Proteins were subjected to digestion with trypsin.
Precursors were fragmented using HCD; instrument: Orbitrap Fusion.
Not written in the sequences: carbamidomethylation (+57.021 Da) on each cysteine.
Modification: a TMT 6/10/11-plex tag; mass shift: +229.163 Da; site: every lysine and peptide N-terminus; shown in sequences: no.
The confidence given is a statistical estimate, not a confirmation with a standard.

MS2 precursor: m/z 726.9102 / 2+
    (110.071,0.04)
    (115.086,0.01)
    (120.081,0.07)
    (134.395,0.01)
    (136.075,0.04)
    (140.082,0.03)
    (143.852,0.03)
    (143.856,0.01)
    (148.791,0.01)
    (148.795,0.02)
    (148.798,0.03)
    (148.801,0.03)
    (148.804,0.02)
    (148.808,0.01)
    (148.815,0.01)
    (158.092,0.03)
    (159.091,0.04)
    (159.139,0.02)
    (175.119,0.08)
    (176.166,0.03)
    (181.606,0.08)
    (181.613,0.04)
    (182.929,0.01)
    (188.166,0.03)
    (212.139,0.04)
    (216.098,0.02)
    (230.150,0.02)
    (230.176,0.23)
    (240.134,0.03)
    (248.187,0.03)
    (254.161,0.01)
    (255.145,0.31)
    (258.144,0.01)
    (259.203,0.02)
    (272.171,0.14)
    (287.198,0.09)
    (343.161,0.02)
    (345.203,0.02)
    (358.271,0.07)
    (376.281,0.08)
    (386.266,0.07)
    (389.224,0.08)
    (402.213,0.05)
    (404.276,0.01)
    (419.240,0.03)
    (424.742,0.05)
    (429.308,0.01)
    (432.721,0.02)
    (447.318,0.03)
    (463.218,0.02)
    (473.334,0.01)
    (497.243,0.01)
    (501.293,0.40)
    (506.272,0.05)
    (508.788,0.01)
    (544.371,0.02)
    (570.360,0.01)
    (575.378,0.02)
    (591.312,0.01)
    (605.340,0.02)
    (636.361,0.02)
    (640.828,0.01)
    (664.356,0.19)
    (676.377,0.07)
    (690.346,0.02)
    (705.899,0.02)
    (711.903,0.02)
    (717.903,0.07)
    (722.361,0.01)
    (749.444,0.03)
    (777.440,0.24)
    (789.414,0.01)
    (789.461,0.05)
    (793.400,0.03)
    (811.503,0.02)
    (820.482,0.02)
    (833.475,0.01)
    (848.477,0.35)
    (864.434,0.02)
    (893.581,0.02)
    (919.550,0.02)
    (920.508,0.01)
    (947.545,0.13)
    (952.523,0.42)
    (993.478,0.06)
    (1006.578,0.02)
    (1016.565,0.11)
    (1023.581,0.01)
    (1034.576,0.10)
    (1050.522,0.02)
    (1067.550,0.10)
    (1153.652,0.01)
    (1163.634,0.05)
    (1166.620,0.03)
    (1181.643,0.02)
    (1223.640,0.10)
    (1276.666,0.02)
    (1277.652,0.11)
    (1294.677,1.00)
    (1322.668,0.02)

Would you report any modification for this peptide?
No.

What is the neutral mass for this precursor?
It is 1451.806 Da, since (m/z − 1.00728) × 2 gives that value.

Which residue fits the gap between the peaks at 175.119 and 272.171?
The two peaks differ by 97.052; this matches proline (P), residue mass 97.053.

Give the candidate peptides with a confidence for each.
GVDYLAVSFPR [99%]

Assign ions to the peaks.
- y1, 175.119
- y2, 272.171
- y3, 419.240
- y4, 506.272
- y5, 605.340
- y6, 676.377
- y7, 789.461
- y8, 952.523
- y9, 1067.550
- y10, 1166.620
- b3, 501.293
- b4, 664.356
- b5, 777.440
- b6, 848.477
- b7, 947.545
- b8, 1034.576
- b9, 1181.643
- y1-NH3, 158.092
- y2-H2O, 254.161
- y2-NH3, 255.145
- y3-NH3, 402.213
- y9-NH3, 1050.522
- b8-H2O, 1016.565
- b9-H2O, 1163.634
- a5, 749.444
- a6, 820.482
- a7, 919.550
- a8, 1006.578
- a9, 1153.652
- precursor-H2O 2+, 717.903
- int AVS-H2O, 240.134
- int AVS, 258.144
- int DYLA, 463.218
- immonium F, 120.081
- immonium Y, 136.075

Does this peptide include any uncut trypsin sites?
The peptide contains none.